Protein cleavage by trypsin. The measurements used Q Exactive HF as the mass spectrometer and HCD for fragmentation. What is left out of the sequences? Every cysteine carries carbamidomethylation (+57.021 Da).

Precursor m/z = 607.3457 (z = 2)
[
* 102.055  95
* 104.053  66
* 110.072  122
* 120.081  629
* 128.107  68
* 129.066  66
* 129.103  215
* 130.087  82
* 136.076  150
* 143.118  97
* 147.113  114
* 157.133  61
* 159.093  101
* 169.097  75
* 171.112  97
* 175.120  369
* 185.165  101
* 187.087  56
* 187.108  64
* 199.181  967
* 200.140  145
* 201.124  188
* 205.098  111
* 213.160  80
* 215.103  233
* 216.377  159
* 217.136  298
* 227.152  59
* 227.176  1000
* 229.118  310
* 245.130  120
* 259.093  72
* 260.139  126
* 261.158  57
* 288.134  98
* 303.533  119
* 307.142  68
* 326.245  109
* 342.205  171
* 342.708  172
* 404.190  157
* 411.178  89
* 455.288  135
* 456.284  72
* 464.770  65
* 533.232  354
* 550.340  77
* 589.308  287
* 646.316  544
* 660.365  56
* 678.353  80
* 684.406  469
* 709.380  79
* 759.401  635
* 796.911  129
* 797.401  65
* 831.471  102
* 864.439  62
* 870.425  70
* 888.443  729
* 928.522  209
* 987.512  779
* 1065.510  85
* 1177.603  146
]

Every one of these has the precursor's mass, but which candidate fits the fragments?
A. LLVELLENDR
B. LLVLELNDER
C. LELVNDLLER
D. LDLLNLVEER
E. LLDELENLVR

Final answer: A, LLVELLENDR.

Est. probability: 0.99
Peak annotations: 102.055 = imm(E) | 175.120 = y1 | 185.165 = int LV-28 | 199.181 = a2 | 201.124 = int VE-28 | 213.160 = int LV | 227.176 = b2 | 229.118 = int VE | 326.245 = b3 | 342.205 = int LVE | 404.190 = y3 | 455.288 = b4 | 533.232 = y4 | 646.316 = y5 | 759.401 = y6 | 870.425 = y7-18 | 888.443 = y7 | 987.512 = y8